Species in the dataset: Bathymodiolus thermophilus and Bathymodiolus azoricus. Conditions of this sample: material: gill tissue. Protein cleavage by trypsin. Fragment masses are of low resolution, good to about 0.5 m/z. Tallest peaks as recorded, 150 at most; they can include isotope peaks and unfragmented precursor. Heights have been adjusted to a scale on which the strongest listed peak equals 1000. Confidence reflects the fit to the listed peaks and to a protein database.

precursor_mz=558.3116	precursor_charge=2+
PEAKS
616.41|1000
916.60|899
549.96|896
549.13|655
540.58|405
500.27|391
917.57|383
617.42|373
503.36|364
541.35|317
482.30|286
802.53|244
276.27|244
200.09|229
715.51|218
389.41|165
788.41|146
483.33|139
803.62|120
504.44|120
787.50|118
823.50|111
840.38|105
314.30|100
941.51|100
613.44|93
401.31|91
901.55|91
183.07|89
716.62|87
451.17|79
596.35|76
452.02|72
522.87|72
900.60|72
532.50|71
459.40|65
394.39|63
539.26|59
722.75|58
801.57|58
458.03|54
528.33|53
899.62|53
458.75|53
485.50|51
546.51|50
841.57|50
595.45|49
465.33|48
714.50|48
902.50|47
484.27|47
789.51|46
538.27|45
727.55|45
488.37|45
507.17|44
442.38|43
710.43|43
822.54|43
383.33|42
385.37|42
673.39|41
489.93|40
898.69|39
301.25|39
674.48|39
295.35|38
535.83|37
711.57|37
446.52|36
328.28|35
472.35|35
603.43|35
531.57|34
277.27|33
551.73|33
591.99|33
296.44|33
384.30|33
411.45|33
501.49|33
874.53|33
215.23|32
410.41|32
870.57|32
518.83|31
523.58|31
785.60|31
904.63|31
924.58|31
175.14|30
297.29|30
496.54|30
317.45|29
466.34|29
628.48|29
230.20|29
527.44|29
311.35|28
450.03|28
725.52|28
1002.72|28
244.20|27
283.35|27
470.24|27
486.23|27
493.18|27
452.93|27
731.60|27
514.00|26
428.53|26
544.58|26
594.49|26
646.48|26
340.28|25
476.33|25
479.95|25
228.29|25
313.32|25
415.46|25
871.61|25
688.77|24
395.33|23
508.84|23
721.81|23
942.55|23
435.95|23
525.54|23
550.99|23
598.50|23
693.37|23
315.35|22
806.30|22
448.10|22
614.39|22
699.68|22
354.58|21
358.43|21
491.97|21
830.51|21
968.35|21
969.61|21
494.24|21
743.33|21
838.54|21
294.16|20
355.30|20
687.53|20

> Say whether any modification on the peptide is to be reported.
No, none.

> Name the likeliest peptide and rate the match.
AQNSVLNITR
How sure: very strong

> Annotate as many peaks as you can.
175.14 -> y1, 183.07 -> b2-NH3, 200.09 -> b2, 276.27 -> y2, 314.30 -> b3, 389.41 -> y3, 401.31 -> b4, 482.30 -> b5-H2O, 500.27 -> b5, 503.36 -> y4, 504.44 -> y4 isotope, 549.13 -> prec-H2O++, 596.35 -> b6-NH3, 613.44 -> b6, 614.39 -> b6 isotope, 616.41 -> y5, 617.42 -> y5 isotope, 710.43 -> b7-NH3, 715.51 -> y6, 716.62 -> y6 isotope, 802.53 -> y7, 803.62 -> y7 isotope, 822.54 -> b8-H2O, 823.50 -> b8-NH3, 840.38 -> b8, 841.57 -> b8 isotope, 916.60 -> y8, 917.57 -> y8 isotope, 924.58 -> b9-NH3, 941.51 -> b9, 942.55 -> b9 isotope

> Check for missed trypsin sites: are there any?
No missed cleavages.

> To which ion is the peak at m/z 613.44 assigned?
The m/z 613.44 peak is b6, meaning the first 6 residues (AQNSVL), charge 1+.

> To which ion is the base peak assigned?
m/z 616.41: y5, the last 5 residues (LNITR), charge 1+.